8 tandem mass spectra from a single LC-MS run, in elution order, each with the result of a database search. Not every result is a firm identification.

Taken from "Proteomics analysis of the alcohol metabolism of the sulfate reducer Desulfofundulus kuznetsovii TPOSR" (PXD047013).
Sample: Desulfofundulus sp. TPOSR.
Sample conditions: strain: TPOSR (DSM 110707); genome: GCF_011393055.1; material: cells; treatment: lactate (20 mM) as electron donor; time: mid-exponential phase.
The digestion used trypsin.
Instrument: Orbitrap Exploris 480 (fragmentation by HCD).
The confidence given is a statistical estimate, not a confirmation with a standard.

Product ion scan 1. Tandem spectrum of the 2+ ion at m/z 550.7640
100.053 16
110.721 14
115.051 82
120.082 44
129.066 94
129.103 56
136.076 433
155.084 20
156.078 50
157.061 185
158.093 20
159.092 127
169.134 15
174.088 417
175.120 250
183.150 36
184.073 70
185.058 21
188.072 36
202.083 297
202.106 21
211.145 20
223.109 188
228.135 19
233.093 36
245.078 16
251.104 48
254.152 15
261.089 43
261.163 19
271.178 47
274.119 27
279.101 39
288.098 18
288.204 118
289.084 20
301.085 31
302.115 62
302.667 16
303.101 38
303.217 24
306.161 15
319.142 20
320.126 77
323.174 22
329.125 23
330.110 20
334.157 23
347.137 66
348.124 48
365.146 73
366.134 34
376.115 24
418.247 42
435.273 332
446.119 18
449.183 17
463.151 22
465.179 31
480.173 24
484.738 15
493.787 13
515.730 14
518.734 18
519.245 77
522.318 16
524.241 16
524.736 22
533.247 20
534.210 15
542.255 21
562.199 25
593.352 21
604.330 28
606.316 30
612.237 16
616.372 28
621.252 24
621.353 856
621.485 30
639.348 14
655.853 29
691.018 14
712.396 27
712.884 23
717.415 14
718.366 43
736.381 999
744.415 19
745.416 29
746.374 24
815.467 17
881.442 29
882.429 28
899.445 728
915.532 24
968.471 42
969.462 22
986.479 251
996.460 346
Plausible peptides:
  NSYDWFLR 0.99
Explained intensity: 74%
Stretches of unproven order: none
Identified fragments: F immonium at 120.082, Y immonium at 136.076, y1-NH3 at 158.093, W immonium at 159.092, a2 at 174.088, y1 at 175.120, b2-H2O at 184.073, b2-NH3 at 185.058, b2 at 202.083, int. SY-CO at 223.109, int. SY-H2O at 233.093, int. SY at 251.104, int. FL at 261.163, y2-NH3 at 271.178, int. DW-CO at 274.119, int. YD at 279.101, y2 at 288.204, int. DW at 302.115, y4-NH3++ at 302.667, int. WF-CO at 306.161, int. WF at 334.157, b3-H2O at 347.137, b3-NH3 at 348.124, b3 at 365.146, int. SYD at 366.134, y3-NH3 at 418.247, y3 at 435.273, int. DWF at 449.183, b4-NH3 at 463.151, int. YDW at 465.179, b4 at 480.173, y7-H2O++ at 484.738, precursor-NH3++ at 542.255, y4-NH3 at 604.330, y4 at 621.353, y5-H2O at 718.366, y5 at 736.381, y6-H2O at 881.442, y6 at 899.445, y7-H2O at 968.471, y7 at 986.479

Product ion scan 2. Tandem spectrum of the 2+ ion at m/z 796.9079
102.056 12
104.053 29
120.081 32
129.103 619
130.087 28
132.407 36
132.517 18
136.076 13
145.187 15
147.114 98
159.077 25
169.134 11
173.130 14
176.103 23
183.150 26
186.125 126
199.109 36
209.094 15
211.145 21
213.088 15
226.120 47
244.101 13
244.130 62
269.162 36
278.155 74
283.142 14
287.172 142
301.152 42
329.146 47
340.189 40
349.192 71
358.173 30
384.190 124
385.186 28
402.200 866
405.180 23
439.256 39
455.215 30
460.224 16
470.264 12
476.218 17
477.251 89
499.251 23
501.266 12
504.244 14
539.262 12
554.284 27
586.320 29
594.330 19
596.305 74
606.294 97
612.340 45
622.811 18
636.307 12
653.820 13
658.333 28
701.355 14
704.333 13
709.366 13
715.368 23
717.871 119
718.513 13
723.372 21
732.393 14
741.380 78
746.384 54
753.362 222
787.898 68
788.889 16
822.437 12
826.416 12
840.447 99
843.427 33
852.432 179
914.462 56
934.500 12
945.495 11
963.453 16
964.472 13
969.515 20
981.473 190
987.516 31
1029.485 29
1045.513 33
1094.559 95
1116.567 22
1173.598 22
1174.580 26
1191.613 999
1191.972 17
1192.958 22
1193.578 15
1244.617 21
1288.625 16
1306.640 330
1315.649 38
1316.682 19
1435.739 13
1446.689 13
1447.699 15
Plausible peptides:
  TGKDPLEVFEQAMK 0.99
Explained intensity: 88%
Source protein: Small ribosomal subunit protein uS7 (rpsG, A0A1M6LYQ8)
Stretches of unproven order: none
Identified fragments: E immonium at 102.056, M immonium at 104.053, F immonium at 120.081, y1-H2O at 129.103, y1-NH3 at 130.087, y1 at 147.114, b2 at 159.077, int. PL-CO at 183.150, int. GK at 186.125, int. PL at 211.145, int. DP at 213.088, int. KD at 244.130, b3-H2O at 269.162, y2 at 278.155, b3 at 287.172, int. GKD at 301.152, int. EQA at 329.146, int. PLE at 340.189, y3 at 349.192, b4-H2O at 384.190, b4 at 402.200, int. FEQ at 405.180, int. PLEV at 439.256, int. DPLE at 455.215, y4-NH3 at 460.224, int. FEQA at 476.218, y4 at 477.251, b5 at 499.251, int. VFEQ at 504.244, b6-H2O at 594.330, y10++ at 596.305, y5 at 606.294, b6 at 612.340, b11++ at 622.811, y11++ at 653.820, b12++ at 658.333, int. PLEVFE at 715.368, y12++ at 717.871, b7-H2O at 723.372, b7 at 741.380, y13++ at 746.384, y6 at 753.362, precursor-H2O++ at 787.898, b8-H2O at 822.437, b8 at 840.447, y7 at 852.432, b9-H2O at 969.515, y8 at 981.473, b9 at 987.516, y9 at 1094.559, b10 at 1116.567, y10-H2O at 1173.598, y10-NH3 at 1174.580, y10 at 1191.613, b11 at 1244.617, y11-H2O at 1288.625, y11 at 1306.640, b12 at 1315.649, b13 at 1446.689, b13 M+1 at 1447.699

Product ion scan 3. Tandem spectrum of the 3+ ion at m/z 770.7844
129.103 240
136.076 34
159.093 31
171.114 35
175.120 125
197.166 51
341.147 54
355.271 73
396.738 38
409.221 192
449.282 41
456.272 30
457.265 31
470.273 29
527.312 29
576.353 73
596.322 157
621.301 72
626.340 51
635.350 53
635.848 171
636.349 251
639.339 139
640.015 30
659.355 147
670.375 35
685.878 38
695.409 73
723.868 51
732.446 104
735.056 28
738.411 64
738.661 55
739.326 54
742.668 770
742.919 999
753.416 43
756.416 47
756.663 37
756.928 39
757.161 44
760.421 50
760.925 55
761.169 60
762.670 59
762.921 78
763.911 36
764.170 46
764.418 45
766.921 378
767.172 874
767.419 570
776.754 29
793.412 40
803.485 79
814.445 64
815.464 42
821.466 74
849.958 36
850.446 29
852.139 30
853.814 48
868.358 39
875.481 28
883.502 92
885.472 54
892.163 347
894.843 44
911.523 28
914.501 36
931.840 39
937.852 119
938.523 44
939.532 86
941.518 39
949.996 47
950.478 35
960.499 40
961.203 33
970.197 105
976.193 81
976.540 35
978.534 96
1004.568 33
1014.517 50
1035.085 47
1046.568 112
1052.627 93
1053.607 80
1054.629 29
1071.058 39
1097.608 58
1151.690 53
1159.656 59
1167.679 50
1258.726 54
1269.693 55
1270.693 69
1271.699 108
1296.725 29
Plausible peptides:
  KILPENPFIVLDQAGVGKLMK 0.90
Explained intensity: 14%
Source protein: Pyruvate, phosphate dikinase (SAMN02745219_00017, A0A1M6A5N3)
Stretches of unproven order: K1-I2, P4-N6, D12-Q13, G15-V16, G17-K21
Identified fragments: y1-H2O at 129.103, b3 at 355.271, b7++ at 396.738, b8++ at 470.273, y5 at 576.353, b6 at 695.409, y7 at 732.446, y8 at 803.485, y9-NH3 at 914.501, b8 at 939.532, y18++ at 978.534, y19++ at 1035.085, y10 at 1046.568, b9 at 1052.627, b10 at 1151.690, y11 at 1159.656, y12 at 1258.726

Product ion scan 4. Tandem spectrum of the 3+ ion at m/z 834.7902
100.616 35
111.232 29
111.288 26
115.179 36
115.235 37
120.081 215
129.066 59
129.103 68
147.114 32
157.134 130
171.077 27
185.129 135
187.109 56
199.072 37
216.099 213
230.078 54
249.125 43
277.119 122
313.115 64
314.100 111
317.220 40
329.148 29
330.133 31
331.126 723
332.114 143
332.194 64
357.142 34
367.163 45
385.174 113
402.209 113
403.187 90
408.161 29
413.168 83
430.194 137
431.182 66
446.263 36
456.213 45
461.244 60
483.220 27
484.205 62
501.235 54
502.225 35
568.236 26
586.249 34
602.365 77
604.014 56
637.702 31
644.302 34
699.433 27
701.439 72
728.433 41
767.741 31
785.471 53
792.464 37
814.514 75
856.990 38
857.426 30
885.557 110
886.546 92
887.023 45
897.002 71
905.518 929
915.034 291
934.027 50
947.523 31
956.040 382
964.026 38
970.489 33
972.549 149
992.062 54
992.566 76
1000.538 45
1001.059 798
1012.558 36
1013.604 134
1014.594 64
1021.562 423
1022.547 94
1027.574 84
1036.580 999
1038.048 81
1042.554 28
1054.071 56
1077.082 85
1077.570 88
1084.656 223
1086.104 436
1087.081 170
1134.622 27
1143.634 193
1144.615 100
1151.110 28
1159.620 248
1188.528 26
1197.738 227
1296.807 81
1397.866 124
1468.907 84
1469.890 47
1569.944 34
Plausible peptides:
  TNDVAGDGTTTATVLAQAIVREGLK isolated at M+1 0.90
Explained intensity: 56%
Stretches of unproven order: T1-N2, G8-T10, G23-L24
Identified fragments: int. AG at 129.066, y1-H2O at 129.103, y1 at 147.114, int. LA-CO at 157.134, int. LA at 185.129, b2-NH3 at 199.072, b2 at 216.099, int. ND at 230.078, b3-H2O at 313.115, b3-NH3 at 314.100, y3 at 317.220, int. NDV at 329.148, b3 at 331.126, b4-NH3 at 413.168, b4 at 430.194, y4 at 446.263, b5-H2O at 483.220, b5-NH3 at 484.205, b5 at 501.235, y5 at 602.365, y13++ at 699.433, y6 at 701.439, y15++ at 785.471, y7 at 814.514, y8 at 885.557, y18++ at 915.034, y19-NH3++ at 964.026, y19++ at 972.549, y20-H2O++ at 992.062, y20-H2O++ M+1 at 992.566, y20++ at 1001.059, y9 at 1013.604, y21-H2O++ at 1027.574, y21++ at 1036.580, y10 at 1084.656, y22++ at 1086.104, y23-H2O++ at 1134.622, y23++ at 1143.634, y11 at 1197.738, y12 at 1296.807, y13 at 1397.866, y14 at 1468.907, y15 at 1569.944

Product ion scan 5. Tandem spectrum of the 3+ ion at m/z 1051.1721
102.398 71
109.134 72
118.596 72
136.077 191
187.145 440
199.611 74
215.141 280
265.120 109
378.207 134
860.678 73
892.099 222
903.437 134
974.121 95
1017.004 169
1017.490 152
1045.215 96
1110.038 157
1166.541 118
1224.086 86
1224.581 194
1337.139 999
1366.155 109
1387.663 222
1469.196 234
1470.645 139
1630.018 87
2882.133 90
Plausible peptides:
  TLYTPEDIADLDYERDLGFPGSYPFTR 0.60
Identified fragments: Y immonium at 136.077, a2 at 187.145, b2 at 215.141, int. YT at 265.120, b3 at 378.207, y17++ at 1017.004, y26+++ at 1017.490, y19++ at 1110.038, y21++ at 1224.086, y21++ M+1 at 1224.581, y23++ at 1337.139, y24++ at 1387.663, y25++ at 1469.196

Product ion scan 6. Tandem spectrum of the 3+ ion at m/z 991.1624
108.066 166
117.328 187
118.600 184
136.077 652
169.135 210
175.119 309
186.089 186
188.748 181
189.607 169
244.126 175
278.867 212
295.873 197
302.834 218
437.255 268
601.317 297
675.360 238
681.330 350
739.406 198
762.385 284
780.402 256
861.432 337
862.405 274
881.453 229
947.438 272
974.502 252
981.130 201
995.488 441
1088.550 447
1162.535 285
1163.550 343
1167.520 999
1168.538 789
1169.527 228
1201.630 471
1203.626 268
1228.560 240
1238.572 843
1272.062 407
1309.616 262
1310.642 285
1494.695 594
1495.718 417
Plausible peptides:
  SGAVAM[+15.9949]GLSAINLYIGQAAGDNTVEDYVR 0.90
Explained intensity: 52%
Stretches of unproven order: S1-A10, Y14-I15, G16-Q17, G20-D21, E25-D26, Y27-V28
Identified fragments: Y immonium at 136.077, y1 at 175.119, int. GQ at 186.089, y3 at 437.255, y5 at 681.330, y6-H2O at 762.385, y6 at 780.402, b10 at 861.432, y7 at 881.453, b11 at 974.502, y8 at 995.488, b12 at 1088.550, y10 at 1167.520, b13 at 1201.630, y11 at 1238.572, y12 at 1309.616, y14 at 1494.695

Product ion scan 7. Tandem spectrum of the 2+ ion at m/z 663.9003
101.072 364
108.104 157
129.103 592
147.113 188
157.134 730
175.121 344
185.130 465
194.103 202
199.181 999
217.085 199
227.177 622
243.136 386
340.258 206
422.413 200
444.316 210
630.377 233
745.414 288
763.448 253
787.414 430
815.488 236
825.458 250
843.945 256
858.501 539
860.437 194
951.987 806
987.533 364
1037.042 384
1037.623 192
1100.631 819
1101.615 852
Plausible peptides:
  IILELDGEVVVK 0.99
Explained intensity: 42%
Stretches of unproven order: G7-E8
Identified fragments: y1-H2O at 129.103, y1 at 147.113, a2 at 199.181, b2 at 227.177, b3 at 340.258, y4 at 444.316, y6 at 630.377, y7 at 745.414, y8 at 858.501, y9 at 987.533, y10 at 1100.631

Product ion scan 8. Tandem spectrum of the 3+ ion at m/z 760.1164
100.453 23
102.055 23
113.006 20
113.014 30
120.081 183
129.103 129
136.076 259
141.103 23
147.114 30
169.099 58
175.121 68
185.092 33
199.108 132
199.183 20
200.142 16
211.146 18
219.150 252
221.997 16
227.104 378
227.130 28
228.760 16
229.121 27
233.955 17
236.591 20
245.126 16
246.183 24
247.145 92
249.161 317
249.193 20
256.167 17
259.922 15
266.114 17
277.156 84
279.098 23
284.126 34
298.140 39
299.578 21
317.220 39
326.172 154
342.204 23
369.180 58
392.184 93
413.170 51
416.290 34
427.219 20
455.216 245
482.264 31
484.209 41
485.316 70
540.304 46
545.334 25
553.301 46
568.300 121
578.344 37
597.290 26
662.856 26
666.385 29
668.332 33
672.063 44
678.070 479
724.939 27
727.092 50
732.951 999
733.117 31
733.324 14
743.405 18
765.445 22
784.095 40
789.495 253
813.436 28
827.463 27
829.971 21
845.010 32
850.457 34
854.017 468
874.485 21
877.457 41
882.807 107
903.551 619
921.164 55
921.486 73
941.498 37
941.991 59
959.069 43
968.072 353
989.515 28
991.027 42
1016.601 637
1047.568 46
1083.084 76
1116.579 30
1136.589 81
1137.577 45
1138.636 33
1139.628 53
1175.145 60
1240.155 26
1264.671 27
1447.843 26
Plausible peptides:
  VFPEVEIPLVGEVRELALLR 0.90
Explained intensity: 64%
Source protein: Pyruvate, phosphate dikinase (SAMN02745219_00017, A0A1M6A5N3)
Stretches of unproven order: P8-V10, G11-E12, V13-L19
Identified fragments: E immonium at 102.055, F immonium at 120.081, y1 at 175.121, int. PE-CO at 199.108, int. IP at 211.146, a2 at 219.150, int. PE at 227.104, int. EV at 229.121, b2 at 247.145, int. PEV at 326.172, int. VEI at 342.204, int. PEVE at 455.216, y8++ at 485.316, int. PEVEI at 568.300, y10++ at 578.344, y18+++ at 678.070, y19+++ at 727.092, y13++ at 732.951, y14++ at 789.495, y15-H2O++ at 845.010, y15++ at 854.017, y16++ at 903.551, y17-H2O++ at 959.069, y17++ at 968.072, y18++ at 1016.601
Looks chimeric with: LYDPAEALALVKEMASAKFDETVEVAVK (4+), giving y1 at 147.114, y2 at 246.183, b2 at 277.156, y3 at 317.220, b3 at 392.184, y4 at 416.290, y5 at 545.334, y9 at 989.515, y10 at 1136.589